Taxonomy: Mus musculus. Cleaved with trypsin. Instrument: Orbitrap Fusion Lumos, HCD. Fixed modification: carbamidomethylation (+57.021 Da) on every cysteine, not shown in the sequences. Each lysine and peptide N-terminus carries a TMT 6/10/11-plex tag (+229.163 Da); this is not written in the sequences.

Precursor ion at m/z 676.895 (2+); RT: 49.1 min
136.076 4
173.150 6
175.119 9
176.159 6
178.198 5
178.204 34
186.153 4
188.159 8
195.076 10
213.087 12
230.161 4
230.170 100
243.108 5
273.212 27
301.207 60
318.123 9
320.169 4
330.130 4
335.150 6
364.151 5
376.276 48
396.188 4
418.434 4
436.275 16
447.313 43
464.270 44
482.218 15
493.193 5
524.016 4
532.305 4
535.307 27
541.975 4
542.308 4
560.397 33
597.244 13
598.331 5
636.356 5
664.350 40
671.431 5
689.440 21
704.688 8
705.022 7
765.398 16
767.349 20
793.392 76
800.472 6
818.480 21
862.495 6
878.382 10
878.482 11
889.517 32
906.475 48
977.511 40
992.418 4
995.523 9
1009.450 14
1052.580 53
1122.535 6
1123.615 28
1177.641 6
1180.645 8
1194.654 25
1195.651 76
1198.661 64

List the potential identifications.
1) AYAEELAK (almost certain, 99%)

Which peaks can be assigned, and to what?
136.076 -> Imm-Y, 230.170 -> intact tag, 273.212 -> a1, 301.207 -> b1, 330.130 -> internal-AEE, 364.151 -> internal-YAE, 376.276 -> y1, 436.275 -> a2, 447.313 -> y2, 464.270 -> b2, 493.193 -> internal-YAEE, 535.307 -> b3, 560.397 -> y3, 636.356 -> a4, 664.350 -> b4, 671.431 -> y4-H2O, 689.440 -> y4, 765.398 -> a5, 793.392 -> b5, 800.472 -> y5-H2O, 818.480 -> y5, 878.482 -> a6, 889.517 -> y6, 906.475 -> b6, 977.511 -> b7, 1052.580 -> y7

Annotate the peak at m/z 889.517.
That peak, m/z 889.517, is y6: the last 6 residues (AEELAK), charge 1+.

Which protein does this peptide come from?
Very-long-chain 3-oxoacyl-CoA reductase (Hsd17b12, O70503), residues 65 to 72; it is shared, with other genes numbering 1.